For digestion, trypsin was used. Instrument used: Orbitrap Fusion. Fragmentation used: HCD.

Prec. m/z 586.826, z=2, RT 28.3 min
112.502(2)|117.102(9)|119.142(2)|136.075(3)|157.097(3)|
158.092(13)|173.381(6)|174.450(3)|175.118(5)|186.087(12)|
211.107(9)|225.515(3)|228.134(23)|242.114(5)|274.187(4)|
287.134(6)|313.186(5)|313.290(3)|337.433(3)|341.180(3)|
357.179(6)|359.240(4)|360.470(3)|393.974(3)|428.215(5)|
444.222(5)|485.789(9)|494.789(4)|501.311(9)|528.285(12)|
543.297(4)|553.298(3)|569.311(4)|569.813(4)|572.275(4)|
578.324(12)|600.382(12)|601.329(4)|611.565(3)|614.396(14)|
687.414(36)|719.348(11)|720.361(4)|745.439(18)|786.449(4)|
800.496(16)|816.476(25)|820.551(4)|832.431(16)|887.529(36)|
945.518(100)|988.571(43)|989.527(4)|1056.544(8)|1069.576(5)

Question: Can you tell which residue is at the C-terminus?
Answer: Arginine, R.

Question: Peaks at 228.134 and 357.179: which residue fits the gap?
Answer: The gap is 129.045, which matches glutamate (E), residue mass 129.043.

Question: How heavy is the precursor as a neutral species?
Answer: (m/z − 1.00728) × 2 = 1171.637 Da.

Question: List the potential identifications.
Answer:
1) VQEAMLQVVR, 0.99

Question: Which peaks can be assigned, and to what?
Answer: y(1) at 175.118; y(2) at 274.187; y(4) at 501.311; y(5) at 614.396; y(6) at 745.439; y(7) at 816.476; y(8) at 945.518; b(2) at 228.134; b(3) at 357.179; b(4) at 428.215; y(1)-NH3 at 158.092; y(9)-NH3 at 1056.544; y(9)-H2O^2 at 528.285; b(2)-NH3 at 211.107

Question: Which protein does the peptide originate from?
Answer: maltose alpha-D-glucosyltransferase (treS, A0A0D8FYM6), residues 190 to 199.

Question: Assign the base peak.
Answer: Peak at m/z 945.518, assigned y(8): the last 8 residues (EAMLQVVR), charge 1+.

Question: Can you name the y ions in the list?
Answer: y1, y2, y4, y5, y6, y7 and y8.

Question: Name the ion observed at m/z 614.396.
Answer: m/z 614.396 is due to y(5), that is, the last 5 residues (LQVVR), charge 1+.